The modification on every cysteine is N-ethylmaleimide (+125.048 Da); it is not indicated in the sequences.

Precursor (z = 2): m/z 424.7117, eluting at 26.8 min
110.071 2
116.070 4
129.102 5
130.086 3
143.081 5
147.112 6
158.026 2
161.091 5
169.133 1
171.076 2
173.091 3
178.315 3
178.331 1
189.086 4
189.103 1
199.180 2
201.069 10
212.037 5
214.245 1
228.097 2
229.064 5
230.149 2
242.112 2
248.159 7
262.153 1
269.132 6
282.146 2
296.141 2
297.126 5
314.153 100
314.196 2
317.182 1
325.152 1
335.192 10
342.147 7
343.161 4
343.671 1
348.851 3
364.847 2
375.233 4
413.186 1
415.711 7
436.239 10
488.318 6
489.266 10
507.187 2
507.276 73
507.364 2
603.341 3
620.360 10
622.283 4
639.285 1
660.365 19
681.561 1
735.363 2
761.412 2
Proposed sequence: CIATSTK
Match probability: 99%
Close rivals: none
Elemental formula: C35H61N9O13S
Precursor mass error: -2.5 ppm
Intensity explained: 72%
Bond coverage: 6 of 6
Order not fixed by the main ion series: none
Labelled peaks:
110.071 2 unassigned
116.070 4 unassigned
129.102 5 y1-H2O+
130.086 3 y1-NH3+
143.081 5 unassigned
147.112 6 y1+
158.026 2 unassigned
161.091 5 internal-TS-CO
169.133 1 unassigned
171.076 2 internal-TS-H2O
173.091 3 internal-AT
178.315 3 unassigned
178.331 1 unassigned
189.086 4 internal-TS
189.103 1 unassigned
199.180 2 unassigned
201.069 10 a1+
212.037 5 unassigned
214.245 1 unassigned
228.097 2 unassigned
229.064 5 unassigned
230.149 2 y2-H2O+
242.112 2 unassigned
248.159 7 y2+
262.153 1 unassigned
269.132 6 unassigned
282.146 2 unassigned
296.141 2 unassigned
297.126 5 unassigned
314.153 100 a2+
314.196 2 unassigned
317.182 1 y3-H2O+
325.152 1 unassigned
335.192 10 y3+
342.147 7 b2+
343.161 4 unassigned
343.671 1 unassigned
348.851 3 unassigned
364.847 2 unassigned
375.233 4 unassigned
413.186 1 b3+
415.711 7 precursor-H2O++
436.239 10 y4+
488.318 6 unassigned
489.266 10 y5-H2O+
507.187 2 unassigned
507.276 73 y5+
507.364 2 unassigned
603.341 3 unassigned
620.360 10 y6+
622.283 4 unassigned
639.285 1 unassigned
660.365 19 unassigned
681.561 1 unassigned
735.363 2 unassigned
761.412 2 unassigned

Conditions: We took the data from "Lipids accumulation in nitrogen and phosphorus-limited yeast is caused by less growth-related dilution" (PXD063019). Organisms in this study: Yarrowia lipolytica and Rhodotorula toruloides. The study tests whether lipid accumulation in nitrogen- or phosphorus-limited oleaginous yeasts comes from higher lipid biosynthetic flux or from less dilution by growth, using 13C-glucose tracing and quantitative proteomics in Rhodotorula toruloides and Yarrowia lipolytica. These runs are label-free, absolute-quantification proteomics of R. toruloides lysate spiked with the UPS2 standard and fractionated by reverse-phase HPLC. The sample: strain: IFO0880; material: cells; method: label-free data-dependent acquisition, Orbitrap Fusion Lumos. Enzyme: trypsin. Method used for fragmentation: HCD.